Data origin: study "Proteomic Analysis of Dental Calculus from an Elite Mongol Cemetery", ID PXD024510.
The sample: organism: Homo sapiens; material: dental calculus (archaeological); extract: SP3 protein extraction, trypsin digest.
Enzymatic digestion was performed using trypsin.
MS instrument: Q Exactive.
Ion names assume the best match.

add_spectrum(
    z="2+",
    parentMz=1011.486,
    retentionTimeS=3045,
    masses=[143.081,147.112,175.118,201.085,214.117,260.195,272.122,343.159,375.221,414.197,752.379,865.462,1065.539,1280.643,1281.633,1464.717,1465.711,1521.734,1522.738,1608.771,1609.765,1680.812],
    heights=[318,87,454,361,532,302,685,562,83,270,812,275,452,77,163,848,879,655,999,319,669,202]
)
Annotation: 147.112 -> y1, 260.195 -> y2, 375.221 -> y3, 752.379 -> y6, 865.462 -> y7, 1065.539 -> y9, 1464.717 -> y13, 1521.734 -> y14, 1608.771 -> y15, 143.081 -> b2, 214.117 -> b3, 343.159 -> b4, 414.197 -> b5, 201.085 -> int. AE, 272.122 -> int. AAE, 1465.711 -> y13 isotope, 1522.738 -> y14 isotope
What it could be:
* AAAEASGPSSQAEITFEDLK	near certain
PTMs: none
Elemental formula: C86H136N22O34
Share of listed intensity explained: 84%
Bond coverage: 12 of 19
Neutral mass: 2020.957 Da